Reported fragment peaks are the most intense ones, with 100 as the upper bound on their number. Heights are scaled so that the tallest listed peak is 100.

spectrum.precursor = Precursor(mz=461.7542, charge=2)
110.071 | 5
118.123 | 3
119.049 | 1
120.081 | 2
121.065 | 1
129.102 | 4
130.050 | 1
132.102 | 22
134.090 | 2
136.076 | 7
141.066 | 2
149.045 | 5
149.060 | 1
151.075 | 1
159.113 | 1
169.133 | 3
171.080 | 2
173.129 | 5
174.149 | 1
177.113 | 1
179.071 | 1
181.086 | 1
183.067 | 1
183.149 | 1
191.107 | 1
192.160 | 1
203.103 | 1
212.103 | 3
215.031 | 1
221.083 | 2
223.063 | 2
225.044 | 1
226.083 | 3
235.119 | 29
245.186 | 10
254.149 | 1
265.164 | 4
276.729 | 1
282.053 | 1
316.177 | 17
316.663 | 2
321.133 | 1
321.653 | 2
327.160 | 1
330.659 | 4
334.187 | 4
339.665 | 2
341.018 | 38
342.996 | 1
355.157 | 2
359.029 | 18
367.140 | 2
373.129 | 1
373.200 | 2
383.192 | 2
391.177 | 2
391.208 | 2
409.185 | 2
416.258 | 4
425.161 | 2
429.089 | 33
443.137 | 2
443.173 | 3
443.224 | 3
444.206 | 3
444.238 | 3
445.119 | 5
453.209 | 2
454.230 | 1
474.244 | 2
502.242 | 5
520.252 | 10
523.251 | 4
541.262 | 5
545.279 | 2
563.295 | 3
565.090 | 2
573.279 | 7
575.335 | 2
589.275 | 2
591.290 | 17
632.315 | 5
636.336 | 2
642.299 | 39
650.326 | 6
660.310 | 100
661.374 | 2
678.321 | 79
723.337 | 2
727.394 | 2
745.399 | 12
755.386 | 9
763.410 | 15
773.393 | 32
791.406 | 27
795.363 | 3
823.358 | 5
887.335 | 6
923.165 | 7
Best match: HPVGEASIL
Reliability: confident, 99%
Modified residues: none | Chemical formula: C41H67N11O13 | Error: +2.0 ppm | Explained intensity: 57% | Species: Homo sapiens | Measured neutral mass: 921.494 Da | Residues the ladder does not order: H1-P2
Explained peaks: 110.071 = imm. H, 132.102 = y1, 235.119 = b2, 245.186 = y2, 254.149 = internal-PVG, 316.177 = b3-H2O, 330.659 = b7-H2O++, 334.187 = b3, 339.665 = b7++, 373.200 = b4-H2O, 383.192 = internal-PVGE, 391.208 = b4, 454.230 = internal-PVGEA, 502.242 = b5-H2O, 520.252 = b5, 541.262 = internal-PVGEAS, 563.295 = a6, 573.279 = b6-H2O, 591.290 = b6, 650.326 = a7, 660.310 = b7-H2O, 678.321 = b7, 763.410 = a8, 773.393 = b8-H2O, 791.406 = b8

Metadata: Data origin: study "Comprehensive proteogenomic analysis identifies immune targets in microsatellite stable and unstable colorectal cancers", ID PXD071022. The analysed material came from Homo sapiens. The sample: material: primary tumor tissue (rectum); clinical group: rectum adenocarcinoma; extract: HLA class I peptides (W6/32 immunoprecipitation). No protease digestion was performed before the peptides were measured. Recorded on Orbitrap Ascend.